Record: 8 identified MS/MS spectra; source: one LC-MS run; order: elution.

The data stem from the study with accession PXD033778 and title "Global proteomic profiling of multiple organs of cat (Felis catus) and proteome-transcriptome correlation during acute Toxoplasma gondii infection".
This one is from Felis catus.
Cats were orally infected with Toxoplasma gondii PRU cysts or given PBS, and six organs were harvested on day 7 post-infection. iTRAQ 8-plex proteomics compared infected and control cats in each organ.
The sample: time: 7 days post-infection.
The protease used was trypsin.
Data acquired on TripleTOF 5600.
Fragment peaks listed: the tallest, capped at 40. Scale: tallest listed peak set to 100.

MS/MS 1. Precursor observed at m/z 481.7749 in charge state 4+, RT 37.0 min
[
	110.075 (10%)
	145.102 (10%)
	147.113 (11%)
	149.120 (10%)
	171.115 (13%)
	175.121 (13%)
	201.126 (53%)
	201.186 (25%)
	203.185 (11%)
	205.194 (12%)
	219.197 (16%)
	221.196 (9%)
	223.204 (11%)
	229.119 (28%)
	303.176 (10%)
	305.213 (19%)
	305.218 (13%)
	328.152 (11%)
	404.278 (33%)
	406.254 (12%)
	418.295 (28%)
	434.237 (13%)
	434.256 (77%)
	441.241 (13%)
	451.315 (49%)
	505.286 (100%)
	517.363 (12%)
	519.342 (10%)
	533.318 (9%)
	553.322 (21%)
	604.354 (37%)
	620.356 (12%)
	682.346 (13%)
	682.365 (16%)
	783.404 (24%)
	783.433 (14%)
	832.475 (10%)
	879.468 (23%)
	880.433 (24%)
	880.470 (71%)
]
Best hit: [+304.2054]-EAVLDIVPTEIHQR (0.99)
Labelled peaks:
[
	110.075 (10%) = ?
	145.102 (10%) = ?
	147.113 (11%) = ?
	149.120 (10%) = ?
	171.115 (13%) = int AV
	175.121 (13%) = y1+
	201.126 (53%) = ?
	201.186 (25%) = ?
	203.185 (11%) = ?
	205.194 (12%) = ?
	219.197 (16%) = ?
	221.196 (9%) = ?
	223.204 (11%) = ?
	229.119 (28%) = int LD
	303.176 (10%) = y2+
	305.213 (19%) = intact tag
	305.218 (13%) = ?
	328.152 (11%) = int PTE
	404.278 (33%) = ?
	406.254 (12%) = a1+
	418.295 (28%) = ?
	434.237 (13%) = ?
	434.256 (77%) = b1+
	441.241 (13%) = ?
	451.315 (49%) = ?
	505.286 (100%) = b2+
	517.363 (12%) = ?
	519.342 (10%) = ?
	533.318 (9%) = ?
	553.322 (21%) = y4+
	604.354 (37%) = b3+
	620.356 (12%) = ?
	682.346 (13%) = ?
	682.365 (16%) = y5+
	783.404 (24%) = y6+
	783.433 (14%) = ?
	832.475 (10%) = b5+
	879.468 (23%) = ?
	880.433 (24%) = ?
	880.470 (71%) = y7+
]

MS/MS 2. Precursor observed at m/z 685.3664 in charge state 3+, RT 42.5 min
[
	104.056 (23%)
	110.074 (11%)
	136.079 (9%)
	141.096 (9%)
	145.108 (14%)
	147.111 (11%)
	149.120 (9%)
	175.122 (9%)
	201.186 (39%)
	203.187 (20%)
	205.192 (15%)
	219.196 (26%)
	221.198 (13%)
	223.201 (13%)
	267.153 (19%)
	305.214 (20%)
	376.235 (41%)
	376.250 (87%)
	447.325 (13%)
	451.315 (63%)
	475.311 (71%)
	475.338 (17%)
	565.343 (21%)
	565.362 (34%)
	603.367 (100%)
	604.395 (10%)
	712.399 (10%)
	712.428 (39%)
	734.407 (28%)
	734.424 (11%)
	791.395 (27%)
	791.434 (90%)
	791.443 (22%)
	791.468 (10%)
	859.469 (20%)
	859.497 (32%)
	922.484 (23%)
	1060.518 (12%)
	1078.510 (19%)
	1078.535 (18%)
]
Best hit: [+304.2054]-AVQMGMSSVFFNK[+304.2054] (0.99)
Labelled peaks:
[
	104.056 (23%) = ?
	110.074 (11%) = ?
	136.079 (9%) = ?
	141.096 (9%) = ?
	145.108 (14%) = ?
	147.111 (11%) = ?
	149.120 (9%) = ?
	175.122 (9%) = ?
	201.186 (39%) = ?
	203.187 (20%) = ?
	205.192 (15%) = ?
	219.196 (26%) = ?
	221.198 (13%) = ?
	223.201 (13%) = ?
	267.153 (19%) = ?
	305.214 (20%) = intact tag
	376.235 (41%) = ?
	376.250 (87%) = b1+
	447.325 (13%) = a2+
	451.315 (63%) = y1+
	475.311 (71%) = b2+
	475.338 (17%) = ?
	565.343 (21%) = ?
	565.362 (34%) = y2+
	603.367 (100%) = b3+
	604.395 (10%) = ?
	712.399 (10%) = ?
	712.428 (39%) = y3+
	734.407 (28%) = ?
	734.424 (11%) = b4+
	791.395 (27%) = ?
	791.434 (90%) = ?
	791.443 (22%) = b5+
	791.468 (10%) = ?
	859.469 (20%) = ?
	859.497 (32%) = y4+
	922.484 (23%) = b6+
	1060.518 (12%) = ?
	1078.510 (19%) = ?
	1078.535 (18%) = b8-H2O+
]

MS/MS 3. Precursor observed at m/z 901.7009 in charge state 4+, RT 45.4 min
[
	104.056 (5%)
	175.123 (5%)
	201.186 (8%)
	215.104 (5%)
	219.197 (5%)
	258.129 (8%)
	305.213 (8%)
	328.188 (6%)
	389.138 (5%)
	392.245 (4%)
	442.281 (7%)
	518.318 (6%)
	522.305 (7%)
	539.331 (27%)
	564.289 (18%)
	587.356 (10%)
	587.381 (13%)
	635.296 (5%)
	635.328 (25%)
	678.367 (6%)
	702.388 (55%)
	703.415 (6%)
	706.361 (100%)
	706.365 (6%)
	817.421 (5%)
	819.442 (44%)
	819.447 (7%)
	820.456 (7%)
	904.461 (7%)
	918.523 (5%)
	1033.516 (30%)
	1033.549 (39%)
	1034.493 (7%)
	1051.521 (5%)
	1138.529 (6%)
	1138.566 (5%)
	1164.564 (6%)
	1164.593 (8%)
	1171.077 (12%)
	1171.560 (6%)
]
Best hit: [+304.2054]-SGDAAIVDMVPGK[+304.2054]PMC[+57.0215]VESFSDYPPLGR (0.99)
Labelled peaks:
[
	104.056 (5%) = Imm-M
	175.123 (5%) = ?
	201.186 (8%) = ?
	215.104 (5%) = int VD
	219.197 (5%) = ?
	258.129 (8%) = ?
	305.213 (8%) = intact tag
	328.188 (6%) = int IVD
	389.138 (5%) = ?
	392.245 (4%) = b1+
	442.281 (7%) = y4+
	518.318 (6%) = ?
	522.305 (7%) = y5-NH3+
	539.331 (27%) = y5+
	564.289 (18%) = b3+
	587.356 (10%) = ?
	587.381 (13%) = int PGK[+304.2054]
	635.296 (5%) = ?
	635.328 (25%) = b4+
	678.367 (6%) = ?
	702.388 (55%) = y6+
	703.415 (6%) = ?
	706.361 (100%) = ?
	706.365 (6%) = b5+
	817.421 (5%) = y7+
	819.442 (44%) = ?
	819.447 (7%) = b6+
	820.456 (7%) = ?
	904.461 (7%) = y8+
	918.523 (5%) = b7+
	1033.516 (30%) = y9-H2O+
	1033.549 (39%) = b8+
	1034.493 (7%) = y9-NH3+
	1051.521 (5%) = y9+
	1138.529 (6%) = ?
	1138.566 (5%) = y10+
	1164.564 (6%) = ?
	1164.593 (8%) = b9+
	1171.077 (12%) = y18++
	1171.560 (6%) = ?
]

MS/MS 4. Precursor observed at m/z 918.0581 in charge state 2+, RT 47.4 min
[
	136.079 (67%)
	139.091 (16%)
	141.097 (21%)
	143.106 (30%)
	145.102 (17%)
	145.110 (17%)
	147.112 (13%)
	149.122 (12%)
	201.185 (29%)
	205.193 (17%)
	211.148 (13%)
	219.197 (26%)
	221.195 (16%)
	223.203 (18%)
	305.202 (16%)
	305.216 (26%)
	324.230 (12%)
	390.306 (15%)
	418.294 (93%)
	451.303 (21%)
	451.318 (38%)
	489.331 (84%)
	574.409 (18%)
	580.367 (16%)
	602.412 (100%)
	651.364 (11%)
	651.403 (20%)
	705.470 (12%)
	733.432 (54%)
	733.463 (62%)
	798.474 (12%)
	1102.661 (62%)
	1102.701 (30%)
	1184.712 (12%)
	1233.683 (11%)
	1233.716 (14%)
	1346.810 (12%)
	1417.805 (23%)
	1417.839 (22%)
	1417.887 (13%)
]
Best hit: [+304.2054]-IALMPLLQAEK[+304.2054] (0.99)
Labelled peaks:
[
	136.079 (67%) = ?
	139.091 (16%) = ?
	141.097 (21%) = ?
	143.106 (30%) = ?
	145.102 (17%) = ?
	145.110 (17%) = ?
	147.112 (13%) = ?
	149.122 (12%) = ?
	201.185 (29%) = ?
	205.193 (17%) = ?
	211.148 (13%) = ?
	219.197 (26%) = ?
	221.195 (16%) = ?
	223.203 (18%) = ?
	305.202 (16%) = ?
	305.216 (26%) = ?
	324.230 (12%) = int PLL
	390.306 (15%) = a1+
	418.294 (93%) = b1+
	451.303 (21%) = ?
	451.318 (38%) = y1+
	489.331 (84%) = b2+
	574.409 (18%) = ?
	580.367 (16%) = y2+
	602.412 (100%) = b3+
	651.364 (11%) = ?
	651.403 (20%) = y3+
	705.470 (12%) = ?
	733.432 (54%) = ?
	733.463 (62%) = b4+
	798.474 (12%) = ?
	1102.661 (62%) = y7+
	1102.701 (30%) = ?
	1184.712 (12%) = ?
	1233.683 (11%) = ?
	1233.716 (14%) = y8+
	1346.810 (12%) = y9+
	1417.805 (23%) = ?
	1417.839 (22%) = y10+
	1417.887 (13%) = ?
]

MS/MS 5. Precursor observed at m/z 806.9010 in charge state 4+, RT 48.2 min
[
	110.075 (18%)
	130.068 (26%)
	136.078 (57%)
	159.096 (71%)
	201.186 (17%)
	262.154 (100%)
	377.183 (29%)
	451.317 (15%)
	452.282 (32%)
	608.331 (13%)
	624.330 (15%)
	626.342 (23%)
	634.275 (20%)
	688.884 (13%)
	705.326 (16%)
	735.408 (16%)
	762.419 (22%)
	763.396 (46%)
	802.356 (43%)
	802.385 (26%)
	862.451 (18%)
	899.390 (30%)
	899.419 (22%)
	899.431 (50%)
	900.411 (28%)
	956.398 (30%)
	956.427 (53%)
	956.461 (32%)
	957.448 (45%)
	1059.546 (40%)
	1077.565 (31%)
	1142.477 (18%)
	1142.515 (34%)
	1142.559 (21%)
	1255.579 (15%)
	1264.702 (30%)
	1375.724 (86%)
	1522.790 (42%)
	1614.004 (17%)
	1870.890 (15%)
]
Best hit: [+304.2054]-FSSHVGGTLGQFYQGVLWGPPAAADDSR (0.99)
Labelled peaks:
[
	110.075 (18%) = ?
	130.068 (26%) = ?
	136.078 (57%) = Imm-Y
	159.096 (71%) = ?
	201.186 (17%) = ?
	262.154 (100%) = y2+
	377.183 (29%) = y3+
	451.317 (15%) = ?
	452.282 (32%) = b1+
	608.331 (13%) = b3-H2O+
	624.330 (15%) = b10++
	626.342 (23%) = b3+
	634.275 (20%) = y6+
	688.884 (13%) = ?
	705.326 (16%) = y7+
	735.408 (16%) = a4+
	762.419 (22%) = ?
	763.396 (46%) = b4+
	802.356 (43%) = y8+
	802.385 (26%) = ?
	862.451 (18%) = ?
	899.390 (30%) = ?
	899.419 (22%) = y9+
	899.431 (50%) = ?
	900.411 (28%) = ?
	956.398 (30%) = ?
	956.427 (53%) = y10+
	956.461 (32%) = ?
	957.448 (45%) = ?
	1059.546 (40%) = b8-H2O+
	1077.565 (31%) = b8+
	1142.477 (18%) = ?
	1142.515 (34%) = y11+
	1142.559 (21%) = ?
	1255.579 (15%) = ?
	1264.702 (30%) = ?
	1375.724 (86%) = b11+
	1522.790 (42%) = b12+
	1614.004 (17%) = ?
	1870.890 (15%) = ?
]

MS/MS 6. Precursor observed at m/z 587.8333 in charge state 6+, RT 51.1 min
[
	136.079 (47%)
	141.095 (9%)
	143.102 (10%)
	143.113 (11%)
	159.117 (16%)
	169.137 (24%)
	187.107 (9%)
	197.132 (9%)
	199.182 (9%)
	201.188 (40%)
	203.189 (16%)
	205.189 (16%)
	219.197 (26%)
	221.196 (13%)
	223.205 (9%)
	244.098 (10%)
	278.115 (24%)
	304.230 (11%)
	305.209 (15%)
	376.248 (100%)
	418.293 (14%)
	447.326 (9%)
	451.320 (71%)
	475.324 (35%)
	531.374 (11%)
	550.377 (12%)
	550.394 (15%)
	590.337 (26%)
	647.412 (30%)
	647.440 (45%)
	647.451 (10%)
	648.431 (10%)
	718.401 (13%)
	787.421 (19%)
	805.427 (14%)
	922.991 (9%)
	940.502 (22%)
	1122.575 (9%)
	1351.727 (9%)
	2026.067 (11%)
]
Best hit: [+304.2054]-AVDQSVLLMRPEAELSAASVYNLLPVK[+304.2054] (0.90)
Labelled peaks:
[
	136.079 (47%) = ?
	141.095 (9%) = ?
	143.102 (10%) = ?
	143.113 (11%) = ?
	159.117 (16%) = ?
	169.137 (24%) = ?
	187.107 (9%) = int SV
	197.132 (9%) = ?
	199.182 (9%) = ?
	201.188 (40%) = ?
	203.189 (16%) = ?
	205.189 (16%) = ?
	219.197 (26%) = ?
	221.196 (13%) = ?
	223.205 (9%) = ?
	244.098 (10%) = ?
	278.115 (24%) = int YN
	304.230 (11%) = ?
	305.209 (15%) = ?
	376.248 (100%) = b1+
	418.293 (14%) = ?
	447.326 (9%) = a2+
	451.320 (71%) = y1+
	475.324 (35%) = b2+
	531.374 (11%) = ?
	550.377 (12%) = ?
	550.394 (15%) = y2+
	590.337 (26%) = b3+
	647.412 (30%) = ?
	647.440 (45%) = y3+
	647.451 (10%) = ?
	648.431 (10%) = ?
	718.401 (13%) = b4+
	787.421 (19%) = b5-H2O+
	805.427 (14%) = b5+
	922.991 (9%) = ?
	940.502 (22%) = ?
	1122.575 (9%) = ?
	1351.727 (9%) = ?
	2026.067 (11%) = b16-H2O+
]

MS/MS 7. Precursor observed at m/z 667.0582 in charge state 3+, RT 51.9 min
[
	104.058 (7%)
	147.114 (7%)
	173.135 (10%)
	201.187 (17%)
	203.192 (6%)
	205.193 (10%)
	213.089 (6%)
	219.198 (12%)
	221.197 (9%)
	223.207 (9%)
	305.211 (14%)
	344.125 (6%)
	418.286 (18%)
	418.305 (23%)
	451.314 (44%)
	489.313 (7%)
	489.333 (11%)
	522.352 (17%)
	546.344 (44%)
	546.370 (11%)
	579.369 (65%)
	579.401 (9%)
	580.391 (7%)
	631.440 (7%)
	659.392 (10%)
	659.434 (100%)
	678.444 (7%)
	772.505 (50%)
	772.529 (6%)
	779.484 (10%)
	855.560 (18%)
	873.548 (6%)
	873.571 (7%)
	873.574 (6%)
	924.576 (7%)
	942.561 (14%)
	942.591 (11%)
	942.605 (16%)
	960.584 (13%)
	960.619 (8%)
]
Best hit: [+304.2054]-LAGLITSMETVGAK[+304.2054] (0.99)
Labelled peaks:
[
	104.058 (7%) = ?
	147.114 (7%) = ?
	173.135 (10%) = ?
	201.187 (17%) = ?
	203.192 (6%) = ?
	205.193 (10%) = ?
	213.089 (6%) = ?
	219.198 (12%) = ?
	221.197 (9%) = ?
	223.207 (9%) = ?
	305.211 (14%) = intact tag
	344.125 (6%) = ?
	418.286 (18%) = ?
	418.305 (23%) = b1+
	451.314 (44%) = y1+
	489.313 (7%) = ?
	489.333 (11%) = b2+
	522.352 (17%) = y2+
	546.344 (44%) = ?
	546.370 (11%) = ?
	579.369 (65%) = y3+
	579.401 (9%) = ?
	580.391 (7%) = ?
	631.440 (7%) = a4+
	659.392 (10%) = ?
	659.434 (100%) = b4+
	678.444 (7%) = y4+
	772.505 (50%) = ?
	772.529 (6%) = b5+
	779.484 (10%) = y5+
	855.560 (18%) = b6-H2O+
	873.548 (6%) = ?
	873.571 (7%) = b6+
	873.574 (6%) = ?
	924.576 (7%) = ?
	942.561 (14%) = ?
	942.591 (11%) = b7-H2O+
	942.605 (16%) = ?
	960.584 (13%) = ?
	960.619 (8%) = b7+
]

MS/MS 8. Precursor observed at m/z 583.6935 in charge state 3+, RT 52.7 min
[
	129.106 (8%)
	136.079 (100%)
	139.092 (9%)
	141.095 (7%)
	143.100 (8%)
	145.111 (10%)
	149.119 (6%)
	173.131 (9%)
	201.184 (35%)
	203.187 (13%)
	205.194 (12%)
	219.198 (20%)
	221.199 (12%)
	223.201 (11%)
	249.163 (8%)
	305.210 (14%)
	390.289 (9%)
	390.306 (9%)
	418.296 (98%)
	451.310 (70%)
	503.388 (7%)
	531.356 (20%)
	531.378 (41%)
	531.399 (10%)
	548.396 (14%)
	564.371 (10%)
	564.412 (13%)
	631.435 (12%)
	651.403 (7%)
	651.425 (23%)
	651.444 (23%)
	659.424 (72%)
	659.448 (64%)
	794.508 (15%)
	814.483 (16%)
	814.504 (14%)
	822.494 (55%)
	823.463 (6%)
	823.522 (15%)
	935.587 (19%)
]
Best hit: [+304.2054]-LLQYLYSLK[+304.2054] (0.99)
Labelled peaks:
[
	129.106 (8%) = ?
	136.079 (100%) = ?
	139.092 (9%) = ?
	141.095 (7%) = ?
	143.100 (8%) = ?
	145.111 (10%) = ?
	149.119 (6%) = ?
	173.131 (9%) = ?
	201.184 (35%) = ?
	203.187 (13%) = ?
	205.194 (12%) = ?
	219.198 (20%) = ?
	221.199 (12%) = ?
	223.201 (11%) = ?
	249.163 (8%) = ?
	305.210 (14%) = intact tag
	390.289 (9%) = ?
	390.306 (9%) = a1+
	418.296 (98%) = b1+
	451.310 (70%) = y1+
	503.388 (7%) = a2+
	531.356 (20%) = ?
	531.378 (41%) = b2+
	531.399 (10%) = ?
	548.396 (14%) = ?
	564.371 (10%) = ?
	564.412 (13%) = y2+
	631.435 (12%) = a3+
	651.403 (7%) = ?
	651.425 (23%) = y3+
	651.444 (23%) = ?
	659.424 (72%) = ?
	659.448 (64%) = b3+
	794.508 (15%) = a4+
	814.483 (16%) = ?
	814.504 (14%) = y4+
	822.494 (55%) = b4+
	823.463 (6%) = ?
	823.522 (15%) = ?
	935.587 (19%) = b5+
]